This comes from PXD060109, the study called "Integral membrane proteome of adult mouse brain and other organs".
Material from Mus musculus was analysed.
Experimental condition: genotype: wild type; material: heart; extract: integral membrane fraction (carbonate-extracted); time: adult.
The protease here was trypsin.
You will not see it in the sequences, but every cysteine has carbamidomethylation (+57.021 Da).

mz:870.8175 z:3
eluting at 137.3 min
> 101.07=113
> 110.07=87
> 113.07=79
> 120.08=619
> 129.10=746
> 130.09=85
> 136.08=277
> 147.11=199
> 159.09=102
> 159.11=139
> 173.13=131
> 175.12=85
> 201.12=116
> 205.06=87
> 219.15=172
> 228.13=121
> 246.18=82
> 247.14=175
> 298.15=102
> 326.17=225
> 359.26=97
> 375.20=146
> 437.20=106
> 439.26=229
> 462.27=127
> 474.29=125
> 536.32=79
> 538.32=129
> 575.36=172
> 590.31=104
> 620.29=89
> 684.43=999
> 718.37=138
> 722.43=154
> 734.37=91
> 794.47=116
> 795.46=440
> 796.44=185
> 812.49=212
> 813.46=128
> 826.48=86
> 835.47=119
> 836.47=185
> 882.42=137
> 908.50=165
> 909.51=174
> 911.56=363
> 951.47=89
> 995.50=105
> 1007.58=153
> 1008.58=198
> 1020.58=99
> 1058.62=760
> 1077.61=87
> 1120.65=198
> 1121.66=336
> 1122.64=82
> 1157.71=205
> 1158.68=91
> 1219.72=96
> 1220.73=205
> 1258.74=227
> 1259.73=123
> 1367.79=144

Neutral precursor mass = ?
Multiplying (m/z − 1.00728) by 3 gives a neutral mass of 2609.431 Da.

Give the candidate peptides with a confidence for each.
SVKFLFGGLAGM(+15.99)GATVFVQPLDLVK (99%)

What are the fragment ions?
684.43: y6
1058.62: y9
129.10: y1-H2O
120.08: Imm-F
795.46: y7-NH3
911.56: y8
439.26: internal-PLDL
1258.74: y11
326.17: internal-PLD
812.49: y7
1157.71: y10
147.11: y1
836.47: b8
247.14: internal-VF
219.15: internal-VF-CO
575.36: b5
722.43: b6
375.20: internal-FVQ
159.11: a2
718.37: b15-H2O++
173.13: internal-TV-CO
538.32: internal-PLDLV
462.27: b4
474.29: y4
228.13: internal-VQ
794.47: y7-H2O
201.12: internal-TV
101.07: Imm-Q
1020.58: b10
359.26: y3
205.06: internal-GM(+15.99)
1077.61: b11
130.09: y1-NH3
246.18: y2
536.32: internal-KFLF

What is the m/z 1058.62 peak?
Peak m/z 1058.62 -> y9: the last 9 residues (FVQPLDLVK), charge 1+.

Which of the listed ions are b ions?
b4, b5, b6, b8, b10 and b11.